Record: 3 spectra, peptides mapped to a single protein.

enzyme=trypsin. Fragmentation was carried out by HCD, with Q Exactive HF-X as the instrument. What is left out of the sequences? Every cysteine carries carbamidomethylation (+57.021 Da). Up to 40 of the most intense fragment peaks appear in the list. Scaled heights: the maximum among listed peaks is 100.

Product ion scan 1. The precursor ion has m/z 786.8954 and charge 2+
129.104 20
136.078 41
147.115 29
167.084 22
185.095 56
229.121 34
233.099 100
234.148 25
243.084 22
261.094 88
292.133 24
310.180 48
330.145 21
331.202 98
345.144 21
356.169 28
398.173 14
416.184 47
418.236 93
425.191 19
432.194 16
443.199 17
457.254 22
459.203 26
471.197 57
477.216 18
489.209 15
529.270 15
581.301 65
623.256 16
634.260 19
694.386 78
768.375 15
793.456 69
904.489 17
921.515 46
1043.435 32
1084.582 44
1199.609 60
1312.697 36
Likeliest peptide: EMLDYQVIYSPSK - 99%
Peak annotations: y1-H2O 129.104, imm. Y 136.078, y1 147.115, int. SP-H2O 167.084, int. SP 185.095, int. LD 229.121, a2 233.099, y2 234.148, b2-H2O 243.084, b2 261.094, int. YQ 292.133, y3 331.202, b3-H2O 356.169, y4 418.236, b4-H2O 471.197, b4 489.209, y5 581.301, b5-H2O 634.260, y6 694.386, y7 793.456, y8-NH3 904.489, y8 921.515, y9 1084.582, y10 1199.609, y11 1312.697

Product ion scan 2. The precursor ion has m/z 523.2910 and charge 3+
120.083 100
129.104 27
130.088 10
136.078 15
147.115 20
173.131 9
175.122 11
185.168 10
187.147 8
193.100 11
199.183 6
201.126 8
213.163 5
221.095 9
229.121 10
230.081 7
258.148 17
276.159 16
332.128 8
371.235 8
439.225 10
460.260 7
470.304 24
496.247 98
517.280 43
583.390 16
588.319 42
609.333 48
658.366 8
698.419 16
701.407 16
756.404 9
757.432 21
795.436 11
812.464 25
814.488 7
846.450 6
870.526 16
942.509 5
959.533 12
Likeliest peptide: KIEVLDNFLGYEK - 99%
Peak annotations: imm. F 120.083, y1-H2O 129.104, y1-NH3 130.088, imm. Y 136.078, y1 147.115, int. VL-CO 185.168, int. GY-CO 193.100, int. EV-CO 201.126, int. VL 213.163, int. GY 221.095, int. EV 229.121, int. DN 230.081, y2-H2O 258.148, y2 276.159, b3 371.235, y3 439.225, b4 470.304, y4 496.247, b5 583.390, y5 609.333, b6 698.419, y6 756.404, b7-NH3 795.436, b7 812.464, b8-NH3 942.509, b8 959.533

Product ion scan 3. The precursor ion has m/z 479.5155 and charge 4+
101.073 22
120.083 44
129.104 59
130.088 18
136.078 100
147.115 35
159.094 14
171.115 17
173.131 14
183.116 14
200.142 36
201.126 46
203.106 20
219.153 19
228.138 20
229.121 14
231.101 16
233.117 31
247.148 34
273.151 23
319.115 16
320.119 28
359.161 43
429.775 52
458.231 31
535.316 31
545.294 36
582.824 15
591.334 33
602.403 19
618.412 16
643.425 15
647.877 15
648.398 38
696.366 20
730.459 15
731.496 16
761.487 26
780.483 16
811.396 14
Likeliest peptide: TEQVYINTWHGTPLKK - 99%
Peak annotations: imm. Q 101.073, y1-H2O 129.104, y1-NH3 130.088, imm. Y 136.078, y1 147.115, imm. W 159.094, a2 203.106, b2 231.101, b3 359.161, b4 458.231, y10-NH3++ 582.824, y10++ 591.334, y6 643.425, y11++ 647.877, y7 780.483

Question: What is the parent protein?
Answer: Glycosyl transferase family 1 domain-containing protein (CNY62_04685, A0A1D2LXV5, Brochothrix thermosphacta).

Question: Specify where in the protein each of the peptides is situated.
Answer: TEQVYINTWHGTPLKK (123-138), KIEVLDNFLGYEK (590-602), EMLDYQVIYSPSK (614-626).

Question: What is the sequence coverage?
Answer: The sequence coverage is 42 of 891 residues, equal to 5%.